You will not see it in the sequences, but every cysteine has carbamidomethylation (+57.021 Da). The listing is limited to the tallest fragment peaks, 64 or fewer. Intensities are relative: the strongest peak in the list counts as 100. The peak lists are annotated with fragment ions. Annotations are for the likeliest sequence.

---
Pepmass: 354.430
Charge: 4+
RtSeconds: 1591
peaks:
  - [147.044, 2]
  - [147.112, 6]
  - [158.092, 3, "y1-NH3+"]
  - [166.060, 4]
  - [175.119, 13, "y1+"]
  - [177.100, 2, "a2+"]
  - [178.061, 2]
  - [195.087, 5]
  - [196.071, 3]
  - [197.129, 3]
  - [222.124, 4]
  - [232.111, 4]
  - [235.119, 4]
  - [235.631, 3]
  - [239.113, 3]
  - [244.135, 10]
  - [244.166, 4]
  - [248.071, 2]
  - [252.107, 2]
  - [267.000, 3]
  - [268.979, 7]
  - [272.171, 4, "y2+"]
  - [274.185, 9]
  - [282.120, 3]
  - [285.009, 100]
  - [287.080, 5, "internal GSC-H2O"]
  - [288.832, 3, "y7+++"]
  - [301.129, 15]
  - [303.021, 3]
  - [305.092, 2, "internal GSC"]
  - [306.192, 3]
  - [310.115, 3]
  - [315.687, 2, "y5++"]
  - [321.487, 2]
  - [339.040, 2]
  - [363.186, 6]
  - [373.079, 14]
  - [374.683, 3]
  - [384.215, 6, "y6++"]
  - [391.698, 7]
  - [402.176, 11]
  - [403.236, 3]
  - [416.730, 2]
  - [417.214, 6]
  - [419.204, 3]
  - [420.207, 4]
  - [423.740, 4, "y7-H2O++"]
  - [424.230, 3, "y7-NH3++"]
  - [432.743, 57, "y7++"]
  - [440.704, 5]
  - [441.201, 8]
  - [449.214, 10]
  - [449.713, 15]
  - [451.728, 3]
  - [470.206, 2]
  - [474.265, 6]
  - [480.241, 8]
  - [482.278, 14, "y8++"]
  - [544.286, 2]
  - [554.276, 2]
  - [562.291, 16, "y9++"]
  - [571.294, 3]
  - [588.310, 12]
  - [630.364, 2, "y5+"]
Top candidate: FGSCVPHTTRPR
Estimated probability: 0.99
PTMs: only the fixed ones | Explained intensity: 28% | Bonds covered: 7 of 11 | Observed mass: 1413.691 Da

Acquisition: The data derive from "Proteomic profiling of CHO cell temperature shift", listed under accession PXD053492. Sample: Cricetulus griseus. Conditions of this sample: strain: CHO-K1 (monoclonal antibody producing); material: cells; medium: SFM-II; treatment: temperature shift to 31 °C. Protein cleavage by trypsin. Instrument = Orbitrap Eclipse; fragmentation = HCD.